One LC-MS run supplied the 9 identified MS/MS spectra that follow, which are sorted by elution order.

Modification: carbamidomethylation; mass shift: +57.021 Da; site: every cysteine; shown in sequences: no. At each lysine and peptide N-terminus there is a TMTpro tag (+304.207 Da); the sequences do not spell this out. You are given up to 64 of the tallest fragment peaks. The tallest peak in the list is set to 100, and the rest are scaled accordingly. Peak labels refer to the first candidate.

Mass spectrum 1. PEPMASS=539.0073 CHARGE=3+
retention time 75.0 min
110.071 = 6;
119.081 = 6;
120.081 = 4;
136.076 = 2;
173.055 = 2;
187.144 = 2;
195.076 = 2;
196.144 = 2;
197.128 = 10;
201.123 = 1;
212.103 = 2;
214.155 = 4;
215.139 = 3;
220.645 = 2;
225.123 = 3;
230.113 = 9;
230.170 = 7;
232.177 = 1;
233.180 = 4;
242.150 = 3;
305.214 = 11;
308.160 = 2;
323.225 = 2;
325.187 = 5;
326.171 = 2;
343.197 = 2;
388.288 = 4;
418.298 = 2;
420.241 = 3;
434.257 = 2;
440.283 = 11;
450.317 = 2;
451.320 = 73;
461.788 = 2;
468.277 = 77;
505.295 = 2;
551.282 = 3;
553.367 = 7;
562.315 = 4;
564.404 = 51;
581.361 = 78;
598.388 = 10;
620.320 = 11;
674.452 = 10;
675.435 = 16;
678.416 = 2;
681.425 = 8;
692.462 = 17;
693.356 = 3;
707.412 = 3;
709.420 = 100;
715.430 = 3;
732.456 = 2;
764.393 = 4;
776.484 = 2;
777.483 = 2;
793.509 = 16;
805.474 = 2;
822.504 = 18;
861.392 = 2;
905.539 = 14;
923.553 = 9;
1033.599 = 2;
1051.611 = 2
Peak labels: 451.320 (y1 +K), 564.404 (y2 +L), 692.462 (y3 +Q), 793.509 (y4 +T), 468.277 (b1 +Y), 581.361 (b2 +I), 709.420 (b3 +Q), 822.504 (b4 +L), 923.553 (b5 +T), 1051.611 (b6 +Q), 674.452 (y3-18), 675.435 (y3-17), 776.484 (y4-17), 805.474 (b4-17), 905.539 (b5-18), 1033.599 (b6-18), 440.283 (a1), 553.367 (a2), 681.425 (a3), 187.144 (LT-28 internal), 197.128 (LT-18 internal), 212.103 (TQ-18 internal), 214.155 (IQ-28 internal), 215.139 (LT internal), 230.113 (TQ internal), 242.150 (IQ internal), 325.187 (QLT-18 internal), 343.197 (QLT internal), 136.076 (immonium Y), 305.214 (intact tag)
Best candidate: YIQLTQLK (confidence 99%)
Molecular formula: C63[13C]14H129N13[15N]4O19
Calculated monoisotopic mass: 1614.0002 Da
Backbone bonds with an ion: 7 of 7
From protein: Tetratricopeptide repeat domain 9B (Ttc9b, D3ZTK0)
Protein positions: 208-215
Measured neutral mass: 1614.000 Da

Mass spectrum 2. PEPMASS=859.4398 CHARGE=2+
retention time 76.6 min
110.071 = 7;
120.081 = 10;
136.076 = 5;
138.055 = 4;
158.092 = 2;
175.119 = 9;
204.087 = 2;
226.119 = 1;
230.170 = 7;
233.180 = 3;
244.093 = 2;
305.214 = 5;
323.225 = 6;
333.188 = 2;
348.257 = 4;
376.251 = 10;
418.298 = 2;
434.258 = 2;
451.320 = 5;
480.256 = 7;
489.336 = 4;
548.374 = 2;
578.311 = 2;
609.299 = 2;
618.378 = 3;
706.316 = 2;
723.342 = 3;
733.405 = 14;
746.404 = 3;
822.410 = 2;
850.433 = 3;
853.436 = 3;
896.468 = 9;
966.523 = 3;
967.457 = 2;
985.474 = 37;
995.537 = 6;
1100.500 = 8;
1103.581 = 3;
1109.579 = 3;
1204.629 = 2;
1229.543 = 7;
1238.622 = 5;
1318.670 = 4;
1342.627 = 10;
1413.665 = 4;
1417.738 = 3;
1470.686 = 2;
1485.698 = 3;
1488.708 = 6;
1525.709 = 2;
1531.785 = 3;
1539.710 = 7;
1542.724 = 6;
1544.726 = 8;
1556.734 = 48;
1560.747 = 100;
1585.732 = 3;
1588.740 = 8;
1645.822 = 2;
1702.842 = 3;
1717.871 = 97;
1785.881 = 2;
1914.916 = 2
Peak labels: 175.119 (y1 +R), 333.188 (y3 +SA), 480.256 (y4 +F), 609.299 (y5 +E), 723.342 (y6 +N), 822.410 (y7 +V), 985.474 (y8 +Y), 1100.500 (y9 +D), 1229.543 (y10 +E), 1342.627 (y11 +I), 376.251 (b1 +A), 489.336 (b2 +I), 618.378 (b3 +E), 733.405 (b4 +D), 896.468 (b5 +Y), 995.537 (b6 +V), 1109.579 (b7 +N), 1238.622 (b8 +E), 158.092 (y1-17), 706.316 (y6-17), 967.457 (y8-18), 348.257 (a1), 850.433 (p-18(2+)), 1717.871 (p), 120.081 (immonium F), 136.076 (immonium Y), 305.214 (intact tag)
Best candidate: AIEDYVNEFSAR (confidence 99%)
Molecular formula: C70[13C]7H117N17[15N]2O25
Calculated monoisotopic mass: 1716.8644 Da
Backbone bonds with an ion: 10 of 11
From protein: Complement component C9 (C9, Q62930)
Protein positions: 506-517
Measured neutral mass: 1716.865 Da

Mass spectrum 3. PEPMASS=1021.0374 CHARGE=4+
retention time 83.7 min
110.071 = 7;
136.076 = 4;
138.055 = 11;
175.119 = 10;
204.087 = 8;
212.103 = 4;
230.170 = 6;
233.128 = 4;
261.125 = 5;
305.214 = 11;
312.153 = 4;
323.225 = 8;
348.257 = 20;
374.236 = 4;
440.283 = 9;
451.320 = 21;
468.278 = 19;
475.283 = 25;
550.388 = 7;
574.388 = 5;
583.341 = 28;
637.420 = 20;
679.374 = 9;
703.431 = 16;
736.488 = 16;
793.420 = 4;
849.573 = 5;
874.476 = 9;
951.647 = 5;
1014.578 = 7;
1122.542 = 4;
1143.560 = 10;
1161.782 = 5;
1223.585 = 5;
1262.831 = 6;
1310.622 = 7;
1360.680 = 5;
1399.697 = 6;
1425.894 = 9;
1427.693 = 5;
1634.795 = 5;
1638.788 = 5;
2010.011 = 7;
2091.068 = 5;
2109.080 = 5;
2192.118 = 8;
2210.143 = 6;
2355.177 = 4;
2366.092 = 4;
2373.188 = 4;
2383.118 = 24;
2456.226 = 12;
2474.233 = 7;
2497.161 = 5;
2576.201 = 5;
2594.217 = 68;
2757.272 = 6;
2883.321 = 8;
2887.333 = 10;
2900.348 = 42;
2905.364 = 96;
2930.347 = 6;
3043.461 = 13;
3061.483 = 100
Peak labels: 451.320 (y1 +K), 550.388 (y2 +V), 637.420 (y3 +S), 736.488 (y4 +V), 849.573 (y5 +I), 574.388 (b3 +GLV), 703.431 (b4 +E), 1014.578 (b7 +PVD), 2010.011 (b17), 2109.080 (b18 +V), 2210.143 (b19 +T), 2373.188 (b20 +Y), 2474.233 (b21 +T), 2091.068 (b18-18), 2192.118 (b19-18), 2355.177 (b20-18), 2456.226 (b21-18), 312.153 (PVD internal), 110.071 (immonium H), 136.076 (immonium Y), 305.214 (intact tag)
Best candidate: GLVEPVDVVDNGDGTHTVTYTPSQEGPYIVSVK (confidence 90%)
Molecular formula: C169[13C]14H288N40[15N]4O60
Calculated monoisotopic mass: 4080.1189 Da
Backbone bonds with an ion: 13 of 32
From protein: Filamin B (Flnb, A0A0G2JXT8)
Protein positions: 1464-1496
Measured neutral mass: 4080.120 Da

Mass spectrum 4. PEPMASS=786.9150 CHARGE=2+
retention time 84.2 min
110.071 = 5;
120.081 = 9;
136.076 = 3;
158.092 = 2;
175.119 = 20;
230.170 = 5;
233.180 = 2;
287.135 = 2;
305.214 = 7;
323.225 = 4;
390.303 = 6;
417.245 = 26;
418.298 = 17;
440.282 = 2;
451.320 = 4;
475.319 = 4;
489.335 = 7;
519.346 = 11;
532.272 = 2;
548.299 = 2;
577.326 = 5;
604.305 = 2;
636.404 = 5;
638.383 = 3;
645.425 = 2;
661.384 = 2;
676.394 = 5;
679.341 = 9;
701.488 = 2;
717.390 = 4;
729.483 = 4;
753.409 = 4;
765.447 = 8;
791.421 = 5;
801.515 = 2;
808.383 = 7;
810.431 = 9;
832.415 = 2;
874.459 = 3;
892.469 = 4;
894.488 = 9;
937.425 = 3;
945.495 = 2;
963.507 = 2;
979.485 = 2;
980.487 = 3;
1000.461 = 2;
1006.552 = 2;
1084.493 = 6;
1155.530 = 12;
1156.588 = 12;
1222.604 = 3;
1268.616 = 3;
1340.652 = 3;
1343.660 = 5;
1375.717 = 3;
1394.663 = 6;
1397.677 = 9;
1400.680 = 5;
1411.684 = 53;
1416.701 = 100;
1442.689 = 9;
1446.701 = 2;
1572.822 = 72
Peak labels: 175.119 (y1 +R), 417.245 (y3 +LE), 532.272 (y4 +D), 679.341 (y5 +F), 808.383 (y6 +E), 937.425 (y7 +E), 1084.493 (y8 +F), 1155.530 (y9 +A), 418.298 (b1 +L), 489.335 (b2 +A), 636.404 (b3 +F), 765.447 (b4 +E), 894.488 (b5 +E), 1156.588 (b7 +FD), 158.092 (y1-17), 287.135 (y2-17), 390.303 (a1), 1572.822 (p), 120.081 (immonium F), 305.214 (intact tag)
Best candidate: LAFEEFDLER (confidence 99%)
Molecular formula: C66[13C]7H110N14[15N]2O22
Calculated monoisotopic mass: 1571.8156 Da
Backbone bonds with an ion: 8 of 9
From protein: CUB and Sushi multiple domains 2 (Csmd2, A0ABK0LJ80)
Protein positions: 519-528
Measured neutral mass: 1571.815 Da

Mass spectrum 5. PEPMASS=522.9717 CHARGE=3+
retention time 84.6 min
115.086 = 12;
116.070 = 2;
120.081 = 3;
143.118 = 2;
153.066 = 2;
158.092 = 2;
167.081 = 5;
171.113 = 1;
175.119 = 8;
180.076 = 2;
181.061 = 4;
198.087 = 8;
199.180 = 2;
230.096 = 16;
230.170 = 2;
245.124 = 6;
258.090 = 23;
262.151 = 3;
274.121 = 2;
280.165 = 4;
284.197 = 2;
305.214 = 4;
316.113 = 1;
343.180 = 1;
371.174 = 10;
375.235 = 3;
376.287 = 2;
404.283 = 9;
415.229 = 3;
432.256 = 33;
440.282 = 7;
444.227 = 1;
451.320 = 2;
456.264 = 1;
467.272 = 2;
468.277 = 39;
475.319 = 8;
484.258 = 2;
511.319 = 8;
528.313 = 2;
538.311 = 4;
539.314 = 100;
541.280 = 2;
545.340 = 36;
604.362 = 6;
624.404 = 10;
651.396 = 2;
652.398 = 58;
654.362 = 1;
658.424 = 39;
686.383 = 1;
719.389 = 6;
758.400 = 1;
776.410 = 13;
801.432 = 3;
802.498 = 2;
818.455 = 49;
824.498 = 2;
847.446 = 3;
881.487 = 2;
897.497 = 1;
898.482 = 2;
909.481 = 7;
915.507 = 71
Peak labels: 175.119 (y1 +R), 262.151 (y2 +S), 375.235 (y3 +I), 432.256 (y4 +G), 545.340 (y5 +I), 658.424 (y6 +L), 818.455 (y7 +C), 915.507 (y8 +P), 468.277 (b1 +Y), 539.314 (b2 +A), 652.398 (b3 +I), 909.481 (b5 +PC), 158.092 (y1-17), 245.124 (y2-17), 415.229 (y4-17), 528.313 (y5-17), 801.432 (y7-17), 897.497 (y8-18), 898.482 (y8-17), 440.282 (a1), 511.319 (a2), 624.404 (a3), 881.487 (a5), 143.118 (IG-28 internal), 171.113 (IG internal), 230.096 (PC-28 internal), 258.090 (PC internal), 274.121 (CL internal), 284.197 (LIG internal), 371.174 (IPC internal), 444.227 (CLIG internal), 484.258 (IPCL internal), 541.280 (PCLIG internal), 654.362 (PCLIGI internal), 305.214 (intact tag)
Best candidate: YAIPCLIGISR (confidence 99%)
Molecular formula: C65[13C]7H120N16[15N]2O18S
Calculated monoisotopic mass: 1565.8924 Da
Backbone bonds with an ion: 10 of 10
From protein: Phosphatidylinositol 4-kinase alpha (Pi4ka, O08662)
Protein positions: 176-186
Measured neutral mass: 1565.893 Da

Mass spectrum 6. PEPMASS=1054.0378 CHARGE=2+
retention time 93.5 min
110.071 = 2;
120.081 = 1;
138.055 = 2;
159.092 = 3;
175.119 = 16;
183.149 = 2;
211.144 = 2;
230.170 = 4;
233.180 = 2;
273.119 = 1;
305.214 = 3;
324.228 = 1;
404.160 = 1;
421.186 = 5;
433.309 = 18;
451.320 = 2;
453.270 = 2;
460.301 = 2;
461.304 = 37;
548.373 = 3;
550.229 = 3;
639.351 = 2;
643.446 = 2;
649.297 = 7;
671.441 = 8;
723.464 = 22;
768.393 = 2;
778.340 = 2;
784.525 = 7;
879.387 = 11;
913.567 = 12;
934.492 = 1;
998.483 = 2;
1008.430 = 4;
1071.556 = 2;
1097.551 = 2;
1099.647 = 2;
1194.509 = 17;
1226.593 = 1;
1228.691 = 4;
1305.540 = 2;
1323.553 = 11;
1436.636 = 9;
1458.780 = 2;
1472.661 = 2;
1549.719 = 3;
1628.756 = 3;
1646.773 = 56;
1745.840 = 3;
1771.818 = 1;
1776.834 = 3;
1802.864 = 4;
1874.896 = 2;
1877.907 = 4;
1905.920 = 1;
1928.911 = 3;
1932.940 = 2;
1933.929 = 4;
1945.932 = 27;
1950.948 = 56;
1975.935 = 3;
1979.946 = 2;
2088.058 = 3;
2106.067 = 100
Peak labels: 175.119 (y1 +R), 421.186 (y3 +MD), 550.229 (y4 +E), 649.297 (y5 +V), 778.340 (y6 +E), 879.387 (y7 +T), 1008.430 (y8 +E), 1194.509 (y9 +W), 1323.553 (y10 +E), 1436.636 (y11 +L), 1549.719 (y12 +L), 1646.773 (y13 +P), 1745.840 (y14 +V), 461.304 (b2 +GV), 671.441 (b4 +PL), 784.525 (b5 +L), 913.567 (b6 +E), 1099.647 (b7 +W), 1228.691 (b8 +E), 1458.780 (b10 +TE), 273.119 (y2-17), 404.160 (y3-17), 1305.540 (y10-18), 1628.756 (y13-18), 433.309 (a2), 643.446 (a4), 183.149 (PL-28 internal), 211.144 (PL internal), 324.228 (PLL internal), 453.270 (PLLE internal), 639.351 (PLLEW internal), 768.393 (PLLEWE internal), 159.092 (immonium W), 305.214 (intact tag)
Best candidate: GVPLLEWETEVEMDR (confidence 99%)
Molecular formula: C87[13C]7H148N20[15N]2O30S
Calculated monoisotopic mass: 2106.0628 Da
Backbone bonds with an ion: 13 of 14
From protein: Chloride channel protein (Clcn6, A6IU39)
Protein positions: 585-599
Measured neutral mass: 2106.061 Da

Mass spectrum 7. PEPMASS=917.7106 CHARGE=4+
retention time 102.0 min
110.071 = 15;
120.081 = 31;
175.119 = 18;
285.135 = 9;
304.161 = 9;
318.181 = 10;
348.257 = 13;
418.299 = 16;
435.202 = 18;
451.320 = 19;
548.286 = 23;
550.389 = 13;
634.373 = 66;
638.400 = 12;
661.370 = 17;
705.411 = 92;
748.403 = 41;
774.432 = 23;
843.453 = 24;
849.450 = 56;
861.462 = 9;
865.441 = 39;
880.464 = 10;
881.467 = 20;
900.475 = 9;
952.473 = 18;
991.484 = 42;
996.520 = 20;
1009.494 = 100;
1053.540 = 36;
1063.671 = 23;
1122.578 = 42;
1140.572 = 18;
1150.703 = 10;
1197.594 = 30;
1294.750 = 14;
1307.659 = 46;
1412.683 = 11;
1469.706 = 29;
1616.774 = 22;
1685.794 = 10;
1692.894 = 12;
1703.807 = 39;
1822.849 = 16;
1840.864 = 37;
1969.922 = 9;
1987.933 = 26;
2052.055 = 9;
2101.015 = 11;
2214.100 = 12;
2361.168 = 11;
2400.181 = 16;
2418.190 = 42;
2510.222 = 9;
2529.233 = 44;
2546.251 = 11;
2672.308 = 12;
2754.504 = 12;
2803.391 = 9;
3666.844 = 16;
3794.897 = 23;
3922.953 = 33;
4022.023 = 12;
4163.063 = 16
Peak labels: 175.119 (y1 +R), 304.161 (y2 +E), 435.202 (y3 +M), 548.286 (y4 +L), 661.370 (y5 +L), 748.403 (y6 +S), 849.450 (y7 +T), 996.520 (y8 +F), 1053.540 (y9 +G), 1140.572 (y10 +S), 1197.594 (y11 +G), 1412.683 (y14 +GGT), 1469.706 (y15 +G), 1616.774 (y16 +F), 1703.807 (y17 +S), 1840.864 (y18 +H), 1987.933 (y19 +F), 2101.015 (y20 +I), 2214.100 (y21 +L), 2361.168 (y22 +F), 2418.190 (y23 +G), 2546.251 (y24 +Q), 2803.391 (y27 +SGL), 418.299 (b1 +L), 634.373 (b3 +TD), 705.411 (b4 +A), 865.441 (b5 +C), 952.473 (b6 +S), 1009.494 (b7 +G), 1122.578 (b8 +L), 1307.659 (b10 +QG), 2052.055 (b16), 2672.308 (b24), 1685.794 (y17-18), 1822.849 (y18-18), 1969.922 (y19-18), 2400.181 (y23-18), 2529.233 (y24-17), 991.484 (b7-18), 285.135 (FH internal), 318.181 (GFL internal), 110.071 (immonium H), 120.081 (immonium F)
Best candidate: LTDACSGLQGFLIFHSFGGGTGSGFTSLLMER (confidence 99%)
Molecular formula: C157[13C]7H252N40[15N]2O49S2
Calculated monoisotopic mass: 3666.8135 Da
Backbone bonds with an ion: 28 of 31
Measured neutral mass: 3666.813 Da

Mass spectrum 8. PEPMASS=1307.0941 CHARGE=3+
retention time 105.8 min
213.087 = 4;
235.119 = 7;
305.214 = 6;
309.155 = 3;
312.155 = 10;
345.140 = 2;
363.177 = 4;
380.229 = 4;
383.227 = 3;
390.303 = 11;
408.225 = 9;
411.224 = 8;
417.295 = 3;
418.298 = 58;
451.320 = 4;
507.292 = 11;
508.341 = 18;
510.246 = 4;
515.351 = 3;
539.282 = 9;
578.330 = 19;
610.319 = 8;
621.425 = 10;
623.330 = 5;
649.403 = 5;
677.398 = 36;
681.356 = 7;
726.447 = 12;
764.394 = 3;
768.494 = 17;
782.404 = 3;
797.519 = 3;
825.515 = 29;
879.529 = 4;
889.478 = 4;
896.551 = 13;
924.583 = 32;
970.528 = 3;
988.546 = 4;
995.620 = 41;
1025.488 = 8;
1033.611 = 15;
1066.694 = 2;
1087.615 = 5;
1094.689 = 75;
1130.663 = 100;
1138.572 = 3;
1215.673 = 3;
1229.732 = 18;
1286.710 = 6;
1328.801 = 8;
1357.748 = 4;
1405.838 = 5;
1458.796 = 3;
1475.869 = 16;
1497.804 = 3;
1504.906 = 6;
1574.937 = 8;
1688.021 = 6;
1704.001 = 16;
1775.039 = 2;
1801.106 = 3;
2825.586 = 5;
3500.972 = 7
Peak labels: 451.320 (y1 +K), 508.341 (y2 +G), 621.425 (y3 +I), 768.494 (y4 +F), 896.551 (y5 +Q), 1033.611 (y6 +H), 1130.663 (y7 +P), 1229.732 (y8 +V), 1328.801 (y9 +V), 1475.869 (y10 +F), 1574.937 (y11 +V), 1688.021 (y12 +L), 1801.106 (y13 +I), 2825.586 (y24), 418.298 (b1 +L), 515.351 (b2 +P), 726.447 (b4 +PN), 825.515 (b5 +V), 924.583 (b6 +V), 995.620 (b7 +A), 1094.689 (b8 +V), 1405.838 (b11 +PDV), 1504.906 (b12 +V), 1704.001 (b14 +QA), 1775.039 (b15 +A), 879.529 (y5-17), 390.303 (a1), 797.519 (a5), 1066.694 (a8), 213.087 (PD internal), 235.119 (PH internal), 309.155 (PPN internal), 312.155 (VPD internal), 345.140 (TGAD internal), 363.177 (PHQ internal), 408.225 (PPNV internal), 411.224 (VPDV internal), 507.292 (PPNVV internal), 510.246 (PHQF internal), 539.282 (PDVVQ internal), 578.330 (PPNVVA internal), 610.319 (PDVVQA internal), 623.330 (PHQFI internal), 305.214 (intact tag)
Best candidate: LPPNVVAVPDVVQAATGADILVFVVPHQFIGK (confidence 99%)
Molecular formula: C172[13C]14H298N40[15N]4O47
Calculated monoisotopic mass: 3918.2632 Da
Backbone bonds with an ion: 24 of 31
From protein: Glycerol-3-phosphate dehydrogenase [NAD(+)], cytoplasmic (Gpd1, O35077)
Protein positions: 69-100
Measured neutral mass: 3918.260 Da

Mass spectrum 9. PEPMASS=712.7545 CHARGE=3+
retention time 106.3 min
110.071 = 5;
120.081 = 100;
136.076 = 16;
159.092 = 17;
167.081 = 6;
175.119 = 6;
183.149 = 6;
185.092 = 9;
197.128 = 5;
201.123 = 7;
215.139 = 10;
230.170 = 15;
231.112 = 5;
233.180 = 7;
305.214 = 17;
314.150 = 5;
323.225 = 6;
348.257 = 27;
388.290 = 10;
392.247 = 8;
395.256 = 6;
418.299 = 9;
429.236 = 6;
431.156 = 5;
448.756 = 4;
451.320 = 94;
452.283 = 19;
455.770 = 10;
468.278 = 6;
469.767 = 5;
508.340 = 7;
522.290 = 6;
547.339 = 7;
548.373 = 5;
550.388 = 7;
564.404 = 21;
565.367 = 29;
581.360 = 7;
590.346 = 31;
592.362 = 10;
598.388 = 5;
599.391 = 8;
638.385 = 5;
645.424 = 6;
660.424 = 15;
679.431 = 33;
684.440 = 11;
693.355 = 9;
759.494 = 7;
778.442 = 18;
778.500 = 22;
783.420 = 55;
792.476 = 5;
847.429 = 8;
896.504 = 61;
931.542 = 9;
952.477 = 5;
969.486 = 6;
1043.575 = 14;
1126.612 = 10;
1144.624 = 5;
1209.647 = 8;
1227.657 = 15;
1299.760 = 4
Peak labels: 451.320 (y1 +K), 564.404 (y2 +L), 679.431 (y3 +D), 778.500 (y4 +V), 547.339 (y7(2+) +TTL), 778.442 (y11(2+)), 468.278 (b1 +Y), 581.360 (b2 +L), 783.420 (b4 +SD), 896.504 (b5 +L), 1043.575 (b6 +F), 1144.624 (b7 +T), 1126.612 (b7-18), 1227.657 (b8-18), 197.128 (TL-18 internal), 201.123 (LS internal), 215.139 (TL internal), 429.236 (LSDL internal), 120.081 (immonium F), 136.076 (immonium Y), 305.214 (intact tag)
Best candidate: YLSDLFTTLVDLK (confidence 99%)
Molecular formula: C88[13C]14H164N16[15N]4O28
Calculated monoisotopic mass: 2135.2375 Da
Backbone bonds with an ion: 10 of 12
Measured neutral mass: 2135.242 Da

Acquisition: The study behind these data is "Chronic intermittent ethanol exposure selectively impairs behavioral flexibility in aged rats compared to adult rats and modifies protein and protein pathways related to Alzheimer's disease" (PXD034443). Sample source (organism): Rattus norvegicus. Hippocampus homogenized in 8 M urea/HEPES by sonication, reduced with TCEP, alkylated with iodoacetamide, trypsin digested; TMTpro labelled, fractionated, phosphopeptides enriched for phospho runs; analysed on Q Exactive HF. Conditions of this sample: material: hippocampus; time: young adult (8 weeks old at start); tmt mix: ethanol gavage and water gavage rats; fraction: 20. Proteins were cut into peptides with trypsin. Analysis was carried out on Q Exactive HF.